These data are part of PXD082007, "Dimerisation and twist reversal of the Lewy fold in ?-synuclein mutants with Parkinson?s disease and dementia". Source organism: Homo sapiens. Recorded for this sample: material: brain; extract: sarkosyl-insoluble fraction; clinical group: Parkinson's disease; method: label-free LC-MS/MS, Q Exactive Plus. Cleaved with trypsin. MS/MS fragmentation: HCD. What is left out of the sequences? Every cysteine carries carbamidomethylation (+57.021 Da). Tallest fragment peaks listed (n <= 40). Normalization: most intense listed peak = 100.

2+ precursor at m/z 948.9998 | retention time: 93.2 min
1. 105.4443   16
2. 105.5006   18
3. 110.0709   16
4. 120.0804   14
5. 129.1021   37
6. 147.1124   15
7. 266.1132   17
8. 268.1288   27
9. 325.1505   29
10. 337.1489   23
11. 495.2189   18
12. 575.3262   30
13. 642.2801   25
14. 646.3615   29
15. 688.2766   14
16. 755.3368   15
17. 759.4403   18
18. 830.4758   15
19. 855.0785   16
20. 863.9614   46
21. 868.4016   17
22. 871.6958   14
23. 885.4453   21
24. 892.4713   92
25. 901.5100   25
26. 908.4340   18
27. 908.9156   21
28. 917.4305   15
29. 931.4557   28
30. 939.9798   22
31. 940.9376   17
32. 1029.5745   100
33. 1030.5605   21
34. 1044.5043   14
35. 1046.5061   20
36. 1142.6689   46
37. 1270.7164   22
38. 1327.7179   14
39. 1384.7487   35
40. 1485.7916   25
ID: (+42.01)-AGPGSTGGQIGAAALAGGARSK (confidence 99%)
Modifications: acetylation on the N-terminus
Formula: C78H133N27O28
Calculated mass: 1895.9813 Da
Bond coverage: 16 of 21
Protein match: Leucine-zipper-like transcriptional regulator 1 (LZTR1, Q8N653)
Protein positions: 2-23
Organism: Homo sapiens
Precursor neutral mass: 1895.985 Da
Order not shown by the fragments: G11-A12, G17-S21
Annotation: {"y12": 1029.5745, "y21++": 892.4713, "y13": 1142.6689, "y20++": 863.9614, "y1-H2O": 129.1021, "y16": 1384.7487, "y6": 575.3262, "y7": 646.3615, "b4": 325.1505, "b3": 268.1288, "y17": 1485.7916, "y10": 901.5100, "y14": 1270.7164, "prec-H2O++": 939.9798, "b6-H2O": 495.2189, "y8": 759.4403, "b10": 868.4016, "b9": 755.3368, "y9": 830.4758, "y1": 147.1124, "y15": 1327.7179}